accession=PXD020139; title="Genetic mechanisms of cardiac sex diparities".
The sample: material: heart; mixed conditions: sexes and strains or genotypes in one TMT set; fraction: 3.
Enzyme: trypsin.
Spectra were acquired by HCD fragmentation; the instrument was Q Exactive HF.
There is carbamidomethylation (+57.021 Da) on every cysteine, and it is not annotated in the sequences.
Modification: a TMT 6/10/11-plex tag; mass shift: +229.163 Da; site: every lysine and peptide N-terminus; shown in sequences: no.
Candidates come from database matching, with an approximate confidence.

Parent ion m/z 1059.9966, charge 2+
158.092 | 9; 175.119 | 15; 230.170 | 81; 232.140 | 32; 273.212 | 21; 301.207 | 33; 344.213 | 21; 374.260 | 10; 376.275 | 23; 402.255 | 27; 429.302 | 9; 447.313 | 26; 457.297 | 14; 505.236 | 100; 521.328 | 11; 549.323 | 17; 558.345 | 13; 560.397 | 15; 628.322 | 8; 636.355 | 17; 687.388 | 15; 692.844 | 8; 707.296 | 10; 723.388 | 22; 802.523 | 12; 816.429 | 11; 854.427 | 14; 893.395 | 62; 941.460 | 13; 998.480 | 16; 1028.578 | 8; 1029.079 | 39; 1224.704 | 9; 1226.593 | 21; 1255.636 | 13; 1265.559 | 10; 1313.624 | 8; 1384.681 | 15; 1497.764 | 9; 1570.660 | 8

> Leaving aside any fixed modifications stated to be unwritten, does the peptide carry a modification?
No modifications to list.

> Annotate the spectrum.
[(175.119, "y1 +R"), (232.140, "y2 +G"), (505.236, "y5 +SGE"), (707.296, "y7 +SD"), (893.395, "y9 +SV"), (1265.559, "y13"), (1570.660, "y16 +SSM"), (301.207, "b1 +A"), (402.255, "b2 +T"), (549.323, "b3 +F"), (636.355, "b4 +S"), (723.388, "b5 +S"), (854.427, "b6 +M"), (941.460, "b7 +S"), (998.480, "b8 +G"), (1226.593, "b10 +LD"), (1313.624, "b11 +S"), (158.092, "y1-NH3"), (273.212, "a1"), (374.260, "a2"), (521.328, "a3"), (230.170, "cleaved tag")]

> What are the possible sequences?
ATFSSMSGLDSVSDSGEGR [99%]

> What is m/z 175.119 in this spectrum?
Assignment for m/z 175.119: y1, i.e. the last residue (R), charge 1+.